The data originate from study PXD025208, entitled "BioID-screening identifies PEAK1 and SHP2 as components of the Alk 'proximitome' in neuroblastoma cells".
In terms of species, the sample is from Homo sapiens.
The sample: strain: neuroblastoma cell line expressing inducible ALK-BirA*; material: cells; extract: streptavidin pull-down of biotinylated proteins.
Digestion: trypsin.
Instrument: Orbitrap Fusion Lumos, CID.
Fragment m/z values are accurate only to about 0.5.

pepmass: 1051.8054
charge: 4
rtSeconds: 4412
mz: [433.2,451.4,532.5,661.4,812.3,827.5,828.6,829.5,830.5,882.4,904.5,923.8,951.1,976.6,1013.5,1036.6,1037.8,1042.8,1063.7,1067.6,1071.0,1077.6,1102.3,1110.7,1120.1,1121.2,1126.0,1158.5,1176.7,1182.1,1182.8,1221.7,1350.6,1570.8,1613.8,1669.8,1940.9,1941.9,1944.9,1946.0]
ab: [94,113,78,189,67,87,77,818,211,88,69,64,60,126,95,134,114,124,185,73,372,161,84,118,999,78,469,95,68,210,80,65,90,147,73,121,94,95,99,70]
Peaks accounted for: {"y1 +K(+304.21)": 451.4, "y3 +PI": 661.4, "y5 +PA": 829.5, "y6 +F": 976.6, "y7 +T": 1077.6, "b16++": 1063.7, "b23+++": 923.8, "b29+++": 1126.0, "b30+++ +P": 1158.5, "y1-H2O": 433.2, "y29-H2O++": 1613.8, "b28-H2O+++": 1071.0, "b29-H2O+++": 1120.1, "b19-H2O++ or b31+++": 1182.1, "y5 isotope": 830.5}
Best hit: (+304.21)-FQDHQDHALLLSTTDVPASESATVTSATFPAPIK(+304.21), 90%
Elemental formula: C175[13C]14H297N43[15N]4O60
Calculated mass: 4203.1985 Da
Intensity explained: 65%
Bonds covered: 8 of 33
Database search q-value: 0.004
From protein: ALK tyrosine kinase receptor (ALK, Q9UM73)
Position in protein: 511-544
Organism: Homo sapiens